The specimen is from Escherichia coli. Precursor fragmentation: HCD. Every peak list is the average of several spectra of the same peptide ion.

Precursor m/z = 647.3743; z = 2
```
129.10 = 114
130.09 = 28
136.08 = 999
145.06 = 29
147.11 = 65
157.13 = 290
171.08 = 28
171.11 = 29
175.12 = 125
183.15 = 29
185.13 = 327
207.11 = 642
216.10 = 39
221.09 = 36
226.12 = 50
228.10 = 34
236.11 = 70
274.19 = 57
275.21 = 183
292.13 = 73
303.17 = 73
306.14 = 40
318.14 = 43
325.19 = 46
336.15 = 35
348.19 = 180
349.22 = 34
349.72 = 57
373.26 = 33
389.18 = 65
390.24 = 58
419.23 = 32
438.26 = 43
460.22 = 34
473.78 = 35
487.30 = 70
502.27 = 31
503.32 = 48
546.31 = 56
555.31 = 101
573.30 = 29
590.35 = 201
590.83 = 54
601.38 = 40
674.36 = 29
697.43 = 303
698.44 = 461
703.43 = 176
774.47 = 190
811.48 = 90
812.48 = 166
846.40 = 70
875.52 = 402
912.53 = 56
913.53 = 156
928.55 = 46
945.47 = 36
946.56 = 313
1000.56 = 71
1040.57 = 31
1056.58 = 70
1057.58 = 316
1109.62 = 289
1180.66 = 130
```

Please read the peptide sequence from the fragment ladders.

The precursor has m/z 647.3743 and charge 2+, which gives a neutral mass of 1292.734 Da.

For the y series, read from the C-terminus and start from water plus a proton (19.018):
y1 147.11: +128.09 = K
y2 275.21: +128.10 = K
y3 390.24: +115.03 = D
y4 503.32: +113.08 = L/I
y5 590.35: +87.03 = S
y6 703.43: +113.08 = L/I
y7 774.47: +71.04 = A
y8 875.52: +101.05 = T
y9 946.56: +71.04 = A
y10 1109.62: +163.06 = Y
y11 1180.66: +71.04 = A
End of the y ladder to MH+: 113.08 = L/I

b fragments, read from the N-terminus, starting with one proton (1.007):
b2 185.13: +184.12 = a mass that would fit A + L/I
b3 348.19: +163.06 = Y
b4 419.23: +71.04 = A

The matched peptide is IAYATAISLDKK, calculated mass 1292.734 Da. These steps cannot tell L from I.

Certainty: 99%
Annotation: 129.10 y(1)-H2O; 130.09 y(1)-NH3; 136.08 immonium Y; 147.11 y(1); 157.13 a(2); 185.13 b(2); 275.21 y(2); 306.14 int AYA; 318.14 int YAT-H2O; 336.15 int YAT; 348.19 b(3); 390.24 y(3); 419.23 b(4); 438.26 y(8)++; 473.78 y(9)++; 502.27 b(5)-H2O; 503.32 y(4); 546.31 y(10)-H2O++; 555.31 y(10)++; 573.30 b(6)-H2O; 590.35 y(5); 590.83 y(11)++; 703.43 y(6); 774.47 y(7); 875.52 y(8); 928.55 y(9)-H2O; 946.56 y(9); 1109.62 y(10); 1180.66 y(11)